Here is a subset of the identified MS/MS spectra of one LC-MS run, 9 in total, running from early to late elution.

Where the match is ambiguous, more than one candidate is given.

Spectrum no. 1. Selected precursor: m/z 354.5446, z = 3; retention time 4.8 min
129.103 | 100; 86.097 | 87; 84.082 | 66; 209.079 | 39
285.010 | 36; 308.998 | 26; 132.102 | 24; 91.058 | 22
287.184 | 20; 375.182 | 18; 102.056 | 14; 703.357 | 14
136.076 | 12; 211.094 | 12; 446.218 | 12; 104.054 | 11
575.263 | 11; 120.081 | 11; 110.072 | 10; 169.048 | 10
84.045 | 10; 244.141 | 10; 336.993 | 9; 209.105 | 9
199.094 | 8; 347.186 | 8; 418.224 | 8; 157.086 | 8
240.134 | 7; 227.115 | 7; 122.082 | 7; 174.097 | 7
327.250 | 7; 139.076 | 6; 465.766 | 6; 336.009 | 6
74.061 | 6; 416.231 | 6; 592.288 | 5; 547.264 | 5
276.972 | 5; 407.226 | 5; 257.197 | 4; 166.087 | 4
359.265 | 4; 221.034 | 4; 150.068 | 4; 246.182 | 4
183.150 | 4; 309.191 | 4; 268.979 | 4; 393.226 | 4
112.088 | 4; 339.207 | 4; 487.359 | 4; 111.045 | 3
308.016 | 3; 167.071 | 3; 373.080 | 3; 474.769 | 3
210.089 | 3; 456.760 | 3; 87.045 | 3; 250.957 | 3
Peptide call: RSMAEKKVL [99%]
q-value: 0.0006; Organism: Nitrospira moscoviensis
Matched peaks:
- y1+, 132.102
- y3+, 359.265
- y4+, 487.359
- b2+, 244.141
- b3+, 375.182
- b4+, 446.218
- b5+, 575.263
- b6+, 703.357
- b7++, 416.231
- b8++, 465.766
- b2-NH3+, 227.115
- b7-H2O++, 407.226
- b8-H2O++, 456.760
- a3+, 347.186
- a4+, 418.224
- a5+, 547.264
- imm. E-H2O, 84.045
- imm. K-NH3, 84.082
- imm. L/I, 86.097
- imm. E, 102.056
- imm. M, 104.054
- imm. R-NH3, 112.088

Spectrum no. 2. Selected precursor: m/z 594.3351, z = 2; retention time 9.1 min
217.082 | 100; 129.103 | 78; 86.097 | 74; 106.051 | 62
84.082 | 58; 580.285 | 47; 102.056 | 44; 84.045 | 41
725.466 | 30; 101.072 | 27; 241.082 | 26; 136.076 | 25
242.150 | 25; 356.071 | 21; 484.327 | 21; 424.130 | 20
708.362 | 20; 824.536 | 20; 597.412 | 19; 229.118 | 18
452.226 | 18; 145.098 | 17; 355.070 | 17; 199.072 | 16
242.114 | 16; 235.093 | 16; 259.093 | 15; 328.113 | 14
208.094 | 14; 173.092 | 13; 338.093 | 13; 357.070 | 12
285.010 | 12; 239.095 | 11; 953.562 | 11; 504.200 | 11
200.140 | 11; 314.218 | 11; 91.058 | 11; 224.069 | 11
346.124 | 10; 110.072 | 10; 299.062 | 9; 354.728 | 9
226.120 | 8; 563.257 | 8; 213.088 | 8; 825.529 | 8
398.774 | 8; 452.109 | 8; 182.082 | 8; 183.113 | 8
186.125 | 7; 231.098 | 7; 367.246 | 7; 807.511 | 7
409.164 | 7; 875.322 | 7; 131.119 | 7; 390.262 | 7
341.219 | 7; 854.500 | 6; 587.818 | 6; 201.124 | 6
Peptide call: KGKAVIQVEES [99%]
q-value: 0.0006; Organism: Nitrospira moscoviensis
Matched peaks:
- y1+, 106.051
- y2+, 235.093
- b2+, 186.125
- b3+, 314.218
- b5+, 484.327
- b6+, 597.412
- b7+, 725.466
- b8+, 824.536
- y2-H2O+, 217.082
- y3-H2O+, 346.124
- b4-H2O+, 367.246
- b7-NH3++, 354.728
- b8-NH3+, 807.511
- internal VIQ, 341.219
- imm. E-H2O, 84.045
- imm. K-NH3, 84.082
- imm. L/I, 86.097
- imm. Q, 101.072
- imm. E, 102.056

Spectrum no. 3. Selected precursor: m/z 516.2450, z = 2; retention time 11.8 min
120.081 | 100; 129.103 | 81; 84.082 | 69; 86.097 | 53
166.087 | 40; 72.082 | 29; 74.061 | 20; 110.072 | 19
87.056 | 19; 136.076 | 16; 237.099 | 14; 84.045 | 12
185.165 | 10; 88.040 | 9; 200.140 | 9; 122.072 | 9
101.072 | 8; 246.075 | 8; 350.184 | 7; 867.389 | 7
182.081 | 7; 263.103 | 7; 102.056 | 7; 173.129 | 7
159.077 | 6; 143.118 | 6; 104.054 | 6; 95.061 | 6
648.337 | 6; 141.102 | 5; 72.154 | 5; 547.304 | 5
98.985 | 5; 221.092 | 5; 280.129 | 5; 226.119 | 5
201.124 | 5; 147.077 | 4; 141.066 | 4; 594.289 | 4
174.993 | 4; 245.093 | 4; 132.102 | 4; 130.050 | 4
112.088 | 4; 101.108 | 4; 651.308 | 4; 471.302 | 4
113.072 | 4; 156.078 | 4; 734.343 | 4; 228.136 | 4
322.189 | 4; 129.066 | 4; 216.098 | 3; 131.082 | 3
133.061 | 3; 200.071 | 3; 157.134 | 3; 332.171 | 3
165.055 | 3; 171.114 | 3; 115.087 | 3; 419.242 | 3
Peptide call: KYGSGTGTNF [90%]
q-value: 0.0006; Organism: Nitrospira moscoviensis
Matched peaks:
- y1+, 166.087
- y2+, 280.129
- b6+, 594.289
- b7+, 651.308
- y2-NH3+, 263.103
- b8-H2O+, 734.343
- a1+, 101.108
- internal GTG, 216.098
- imm. T, 74.061
- imm. K-NH3, 84.082
- imm. N, 87.056
- imm. F, 120.081
- imm. Y, 136.076

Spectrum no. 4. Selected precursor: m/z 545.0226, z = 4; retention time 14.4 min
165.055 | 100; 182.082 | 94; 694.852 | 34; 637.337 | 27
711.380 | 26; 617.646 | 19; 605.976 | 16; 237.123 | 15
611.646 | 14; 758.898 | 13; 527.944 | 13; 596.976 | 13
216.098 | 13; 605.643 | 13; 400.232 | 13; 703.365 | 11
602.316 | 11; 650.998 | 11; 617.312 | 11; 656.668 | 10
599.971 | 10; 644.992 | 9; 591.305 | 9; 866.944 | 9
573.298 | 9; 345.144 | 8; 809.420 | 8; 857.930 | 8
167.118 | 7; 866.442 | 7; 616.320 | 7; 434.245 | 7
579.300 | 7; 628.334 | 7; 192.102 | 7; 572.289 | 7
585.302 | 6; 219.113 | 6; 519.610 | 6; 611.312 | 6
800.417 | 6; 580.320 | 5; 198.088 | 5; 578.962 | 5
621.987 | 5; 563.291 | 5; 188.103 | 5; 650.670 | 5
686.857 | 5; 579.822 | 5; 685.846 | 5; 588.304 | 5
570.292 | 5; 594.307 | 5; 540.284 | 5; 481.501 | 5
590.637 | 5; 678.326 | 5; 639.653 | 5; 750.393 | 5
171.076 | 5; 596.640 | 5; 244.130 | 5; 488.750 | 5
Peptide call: SGVRPVDRYKDDKTNTYY [99%]
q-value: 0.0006; Organism: Nitrospira moscoviensis
Matched peaks:
- y1+, 182.082
- y2+, 345.144
- b3+, 244.130
- b4+, 400.232
- b7+, 711.380
- b8++, 434.245
- b10++, 579.822
- b11++, 637.337
- b12++, 694.852
- b13++, 758.898
- b14++, 809.420
- b15++, 866.442
- b16+++, 611.646
- b11-H2O++, 628.334
- b12-H2O++, 685.846
- b13-NH3++, 750.393
- b14-H2O++, 800.417
- b15-NH3++, 857.930
- internal DRYK, 563.291
- b10++ iso1, 580.320
- b15++ iso1, 866.944

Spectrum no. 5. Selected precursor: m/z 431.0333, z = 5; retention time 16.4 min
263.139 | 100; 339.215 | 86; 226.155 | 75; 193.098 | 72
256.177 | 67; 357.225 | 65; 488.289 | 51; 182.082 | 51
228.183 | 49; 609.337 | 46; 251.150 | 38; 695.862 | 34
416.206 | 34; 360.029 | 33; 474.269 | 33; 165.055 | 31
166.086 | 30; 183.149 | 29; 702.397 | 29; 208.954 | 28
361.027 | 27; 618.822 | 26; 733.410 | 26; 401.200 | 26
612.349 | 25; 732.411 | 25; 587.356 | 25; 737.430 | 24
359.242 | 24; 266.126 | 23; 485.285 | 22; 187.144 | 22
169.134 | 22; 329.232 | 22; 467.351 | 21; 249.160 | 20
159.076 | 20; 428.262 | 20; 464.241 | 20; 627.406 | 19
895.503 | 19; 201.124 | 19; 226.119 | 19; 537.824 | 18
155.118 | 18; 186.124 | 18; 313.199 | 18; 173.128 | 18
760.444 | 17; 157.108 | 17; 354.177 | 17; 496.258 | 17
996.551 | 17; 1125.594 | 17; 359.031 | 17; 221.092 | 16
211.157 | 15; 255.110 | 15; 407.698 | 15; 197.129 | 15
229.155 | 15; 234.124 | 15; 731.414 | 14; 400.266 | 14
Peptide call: RVTAGYLHQETGTKLRASY [99%]
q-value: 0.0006; Organism: Nitrospira moscoviensis
Matched peaks:
- y1+, 182.082
- y4+, 496.258
- y5+, 609.337
- y6+, 737.430
- y8+, 895.503
- y9+, 996.551
- y10+, 1125.594
- y12++, 695.862
- y12+++, 464.241
- b2+, 256.177
- b3+, 357.225
- b4+, 428.262
- b5+, 485.285
- y11-NH3++, 618.822
- b3-H2O+, 339.215
- a2+, 228.183
- a3+, 329.232
- a4+, 400.266

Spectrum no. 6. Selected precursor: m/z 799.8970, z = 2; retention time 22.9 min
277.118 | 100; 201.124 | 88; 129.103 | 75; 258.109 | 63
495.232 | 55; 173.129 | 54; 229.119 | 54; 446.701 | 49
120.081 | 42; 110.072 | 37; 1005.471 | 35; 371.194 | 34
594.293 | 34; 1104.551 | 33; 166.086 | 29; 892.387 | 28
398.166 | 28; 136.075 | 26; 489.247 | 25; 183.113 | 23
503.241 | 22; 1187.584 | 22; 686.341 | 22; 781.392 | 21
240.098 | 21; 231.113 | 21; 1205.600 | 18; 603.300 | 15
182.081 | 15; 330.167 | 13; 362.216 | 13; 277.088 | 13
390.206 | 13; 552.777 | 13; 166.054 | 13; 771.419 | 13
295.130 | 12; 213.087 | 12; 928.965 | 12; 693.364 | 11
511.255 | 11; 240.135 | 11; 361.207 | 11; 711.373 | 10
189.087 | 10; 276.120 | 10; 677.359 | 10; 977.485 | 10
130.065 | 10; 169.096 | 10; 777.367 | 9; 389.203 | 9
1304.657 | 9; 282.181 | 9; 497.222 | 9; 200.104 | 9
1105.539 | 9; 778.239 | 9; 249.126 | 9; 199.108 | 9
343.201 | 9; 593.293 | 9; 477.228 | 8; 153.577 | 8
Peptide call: KNDHPANDIVTVEF [99%]
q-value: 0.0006; Organism: Nitrospira moscoviensis
Matched peaks:
- y1+, 166.086
- y2+, 295.130
- b4+, 495.232
- b7+, 777.367
- b8+, 892.387
- b8++, 446.701
- b9+, 1005.471
- b9++, 503.241
- b10+, 1104.551
- b10++, 552.777
- b11+, 1205.600
- b11++, 603.300
- b12+, 1304.657
- y2-H2O+, 277.118
- b4-H2O+, 477.228
- b11-H2O+, 1187.584
- b11-H2O++, 594.293
- a9+, 977.485
- internal TVE, 330.167
- internal PAND, 398.166
- internal PANDI, 511.255
- imm. H, 110.072
- imm. F, 120.081

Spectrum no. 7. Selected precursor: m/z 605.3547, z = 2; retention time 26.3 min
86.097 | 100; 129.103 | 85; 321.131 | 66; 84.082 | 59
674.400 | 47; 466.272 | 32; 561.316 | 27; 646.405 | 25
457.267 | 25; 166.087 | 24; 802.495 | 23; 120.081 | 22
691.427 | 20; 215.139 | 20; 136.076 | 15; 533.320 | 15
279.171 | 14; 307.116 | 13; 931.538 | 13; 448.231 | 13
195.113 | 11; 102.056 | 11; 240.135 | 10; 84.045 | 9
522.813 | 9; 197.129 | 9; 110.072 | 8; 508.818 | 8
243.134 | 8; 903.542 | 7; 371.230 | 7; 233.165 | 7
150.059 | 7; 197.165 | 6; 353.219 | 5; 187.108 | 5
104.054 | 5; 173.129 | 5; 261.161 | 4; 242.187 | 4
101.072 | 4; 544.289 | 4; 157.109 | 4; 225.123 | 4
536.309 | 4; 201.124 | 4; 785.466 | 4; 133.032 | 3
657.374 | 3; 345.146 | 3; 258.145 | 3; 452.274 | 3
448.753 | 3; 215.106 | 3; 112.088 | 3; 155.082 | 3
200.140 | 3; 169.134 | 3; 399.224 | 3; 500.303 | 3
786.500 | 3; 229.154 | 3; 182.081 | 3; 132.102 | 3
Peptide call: RYQIIKELF [99%]
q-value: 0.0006; Organism: Nitrospira moscoviensis
Matched peaks:
- y1+, 166.087
- y2+, 279.171
- y4+, 536.309
- b3+, 448.231
- b4+, 561.316
- b5+, 674.400
- b6+, 802.495
- b7+, 931.538
- b7++, 466.272
- b8++, 522.813
- y2-H2O+, 261.161
- b4-NH3+, 544.289
- b5-NH3+, 657.374
- b6-NH3+, 785.466
- b7-H2O++, 457.267
- a4+, 533.320
- a5+, 646.405
- a7+, 903.542
- internal EL-CO, 215.139
- internal EL-H2O, 225.123
- internal KE-H2O, 240.135
- internal IK, 242.187
- internal EL, 243.134
- internal KE, 258.145
- internal IKE-H2O, 353.219
- internal IKE, 371.230
- imm. E-H2O, 84.045
- imm. K-NH3, 84.082
- imm. L/I, 86.097
- imm. Q, 101.072
- imm. E, 102.056
- imm. R-NH3, 112.088
- imm. F, 120.081
- imm. Y, 136.076

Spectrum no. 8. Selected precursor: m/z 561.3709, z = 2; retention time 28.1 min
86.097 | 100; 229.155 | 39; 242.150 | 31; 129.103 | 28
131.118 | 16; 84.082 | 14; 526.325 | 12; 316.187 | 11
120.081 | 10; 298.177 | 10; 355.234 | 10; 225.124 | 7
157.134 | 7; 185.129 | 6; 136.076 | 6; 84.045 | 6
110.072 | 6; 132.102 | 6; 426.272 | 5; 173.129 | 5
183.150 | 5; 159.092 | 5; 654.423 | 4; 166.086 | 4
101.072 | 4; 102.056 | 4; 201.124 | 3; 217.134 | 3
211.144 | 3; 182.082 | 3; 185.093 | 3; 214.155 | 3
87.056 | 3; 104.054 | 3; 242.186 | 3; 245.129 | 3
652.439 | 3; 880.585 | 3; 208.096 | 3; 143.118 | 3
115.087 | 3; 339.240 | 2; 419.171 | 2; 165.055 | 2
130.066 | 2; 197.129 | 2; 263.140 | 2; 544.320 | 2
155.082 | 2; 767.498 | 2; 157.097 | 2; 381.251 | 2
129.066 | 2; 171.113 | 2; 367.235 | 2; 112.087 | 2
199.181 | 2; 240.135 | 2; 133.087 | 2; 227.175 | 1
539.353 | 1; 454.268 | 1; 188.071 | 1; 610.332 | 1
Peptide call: IQILKPISPL [99%]
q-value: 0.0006; Organism: Nitrospira moscoviensis
Matched peaks:
- y1+, 132.102
- y2+, 229.155
- y3+, 316.187
- y5+, 526.325
- y6+, 654.423
- y7+, 767.498
- y8+, 880.585
- b2+, 242.150
- b3+, 355.234
- y2-H2O+, 211.144
- y3-H2O+, 298.177
- b2-NH3+, 225.124
- a2+, 214.155
- internal SP-CO, 157.097
- internal IS-CO, 173.129
- internal SP, 185.093
- internal IL-CO, 199.181
- internal IS, 201.124
- internal IL, 227.175
- internal LK, 242.186
- internal LKP, 339.240
- internal KPIS, 426.272
- imm. Q-NH3, 84.045
- imm. K-NH3, 84.082
- imm. L/I, 86.097
- imm. Q, 101.072

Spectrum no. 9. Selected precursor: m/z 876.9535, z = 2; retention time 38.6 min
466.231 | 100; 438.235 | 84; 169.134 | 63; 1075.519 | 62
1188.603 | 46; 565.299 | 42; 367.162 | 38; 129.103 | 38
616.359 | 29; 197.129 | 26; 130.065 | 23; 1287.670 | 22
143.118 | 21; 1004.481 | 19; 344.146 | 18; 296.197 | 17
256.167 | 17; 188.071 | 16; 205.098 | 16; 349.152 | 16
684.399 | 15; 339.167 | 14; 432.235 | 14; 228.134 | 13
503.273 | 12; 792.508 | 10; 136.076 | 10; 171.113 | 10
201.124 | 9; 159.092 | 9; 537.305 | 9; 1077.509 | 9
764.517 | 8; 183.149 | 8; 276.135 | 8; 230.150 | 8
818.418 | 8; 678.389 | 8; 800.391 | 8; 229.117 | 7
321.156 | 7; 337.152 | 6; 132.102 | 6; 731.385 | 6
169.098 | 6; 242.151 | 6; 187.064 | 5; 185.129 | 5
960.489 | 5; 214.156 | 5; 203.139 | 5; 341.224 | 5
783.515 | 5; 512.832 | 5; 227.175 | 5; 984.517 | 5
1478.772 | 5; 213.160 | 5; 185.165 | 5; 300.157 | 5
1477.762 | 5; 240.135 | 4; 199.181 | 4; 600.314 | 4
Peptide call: (pyro)-QASPVVIAEGSDIARAW [99%]
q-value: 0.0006; Organism: Nitrospira moscoviensis
Matched peaks:
- y1+, 205.098
- y2+, 276.135
- y3+, 432.235
- y4+, 503.273
- y5+, 616.359
- y6+, 731.385
- y7+, 818.418
- y9+, 1004.481
- y10+, 1075.519
- y11+, 1188.603
- y12+, 1287.670
- b4+, 367.162
- b5+, 466.231
- b6+, 565.299
- b7+, 678.389
- b15+, 1477.762
- b4-H2O+, 349.152
- a4+, 339.167
- a5+, 438.235
- a6+, 537.305
- internal PV-CO, 169.134
- internal IA, 185.129
- internal VI-CO, 185.165
- internal PV, 197.129
- internal DI-CO, 201.124
- internal VI, 213.160
- internal DI, 229.117
- internal PVV, 296.197
- internal DIA, 300.157
- imm. W, 159.092
- b15+ iso1, 1478.772

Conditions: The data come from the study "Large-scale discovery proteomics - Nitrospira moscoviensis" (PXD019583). Sample organism: Nitrospira moscoviensis. Sample conditions: strain: M-1; genome: NZ_CP011801.1; material: cells; medium: NOB mineral salts medium with nitrite; setting: membrane bioreactor, steady state; extract: membrane protein fraction (DDM solubilised). Proteolytic enzyme: chymotrypsin. The spectra were recorded on Q Exactive.